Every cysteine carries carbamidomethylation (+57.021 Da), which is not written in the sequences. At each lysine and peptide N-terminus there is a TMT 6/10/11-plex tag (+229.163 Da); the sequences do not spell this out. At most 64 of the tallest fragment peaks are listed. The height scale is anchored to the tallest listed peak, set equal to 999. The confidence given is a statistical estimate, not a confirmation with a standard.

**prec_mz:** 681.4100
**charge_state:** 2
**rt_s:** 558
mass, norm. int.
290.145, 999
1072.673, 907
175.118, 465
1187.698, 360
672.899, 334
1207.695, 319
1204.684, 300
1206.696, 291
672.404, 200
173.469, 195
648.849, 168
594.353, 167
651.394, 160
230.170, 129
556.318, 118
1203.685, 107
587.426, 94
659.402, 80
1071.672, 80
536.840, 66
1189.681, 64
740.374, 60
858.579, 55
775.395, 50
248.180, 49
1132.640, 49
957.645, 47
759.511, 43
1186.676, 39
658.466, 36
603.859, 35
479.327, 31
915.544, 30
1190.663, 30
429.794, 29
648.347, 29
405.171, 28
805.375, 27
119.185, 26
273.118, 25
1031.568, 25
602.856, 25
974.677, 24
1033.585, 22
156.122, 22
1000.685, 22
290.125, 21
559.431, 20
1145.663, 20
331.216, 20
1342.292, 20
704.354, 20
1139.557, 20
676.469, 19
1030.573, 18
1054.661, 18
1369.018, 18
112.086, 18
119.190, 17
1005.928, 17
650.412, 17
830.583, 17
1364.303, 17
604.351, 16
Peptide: KATVVDDR (confidence 99%)
Calculated monoisotopic mass: 1360.8080 Da
Backbone bonds with an ion: 7 of 7
What each peak is: immonium R-NH3 = 112.086 | y1 = 175.118 | whole tag = 230.170 | y2-NH3 = 273.118 | y2 = 290.145 | y3 = 405.171 | b4^2+ = 429.794 | b5^2+ = 479.327 | b6^2+ = 536.840 | a1 = 559.431 | b1 = 587.426 | b7^2+ = 594.353 | b2 = 658.466 | p-H2O^2+ = 672.404 | p-NH3^2+ = 672.899 | y6 = 704.354 | b3 = 759.511 | y7 = 775.395 | a4 = 830.583 | b4 = 858.579 | b5 = 957.645 | b6-H2O = 1054.661 | b6 = 1072.673 | b7 = 1187.698

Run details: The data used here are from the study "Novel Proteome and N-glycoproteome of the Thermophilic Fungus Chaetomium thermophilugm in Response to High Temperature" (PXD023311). The material is from Thermochaetoides thermophila. Digestion enzyme: trypsin. These are HCD spectra acquired on Q Exactive Plus.